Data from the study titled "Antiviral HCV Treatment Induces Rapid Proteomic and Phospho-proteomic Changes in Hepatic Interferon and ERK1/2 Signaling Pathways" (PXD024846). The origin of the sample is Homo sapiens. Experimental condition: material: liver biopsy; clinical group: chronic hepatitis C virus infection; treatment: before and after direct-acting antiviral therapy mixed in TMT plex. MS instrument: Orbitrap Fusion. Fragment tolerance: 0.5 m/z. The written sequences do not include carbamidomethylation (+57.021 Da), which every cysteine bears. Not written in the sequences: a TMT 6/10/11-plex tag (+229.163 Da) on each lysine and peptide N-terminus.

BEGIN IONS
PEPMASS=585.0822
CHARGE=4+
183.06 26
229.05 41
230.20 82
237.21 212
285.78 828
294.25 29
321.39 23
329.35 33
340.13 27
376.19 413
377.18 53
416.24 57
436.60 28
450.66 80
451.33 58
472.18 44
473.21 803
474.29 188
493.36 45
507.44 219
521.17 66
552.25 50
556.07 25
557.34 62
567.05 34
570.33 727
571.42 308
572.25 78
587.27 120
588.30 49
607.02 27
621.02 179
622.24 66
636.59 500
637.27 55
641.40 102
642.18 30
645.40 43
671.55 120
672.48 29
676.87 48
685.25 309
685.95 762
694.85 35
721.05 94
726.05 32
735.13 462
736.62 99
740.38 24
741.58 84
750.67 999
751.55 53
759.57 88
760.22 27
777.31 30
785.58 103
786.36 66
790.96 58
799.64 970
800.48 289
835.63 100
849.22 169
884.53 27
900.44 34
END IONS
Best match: KPFS(ph)IEEVEVAPPK (secure)
Chemical formula: C97[13C]12H177N19[15N]3O31P | Calculated mass: 2336.3001 Da | Cleavages seen: 10 of 13 | Precursor neutral mass: 2336.300 Da | Order not fixed by the main ion series: P2-F3, S4-E6
Peak identities: 237.21 y2^2, 285.78 y3^2, 376.19 y1, 377.18 y1+i, 416.24 b3^2, 450.66 b4-H3PO4^2, 473.21 y2, 474.29 y2+i, 507.44 b5-H3PO4^2, 552.25 y3-H2O, 570.33 y3, 571.42 y3+i, 587.27 b1, 588.30 b1+i, 621.02 b6^2, 636.59 b7-H3PO4^2, 641.40 y4, 685.25 b7^2, 735.13 b8^2, 740.38 y5, 750.67 b9-H3PO4^2, 799.64 b9^2, 835.63 b11-H3PO4^2, 849.22 b10^2, 900.44 b4-H3PO4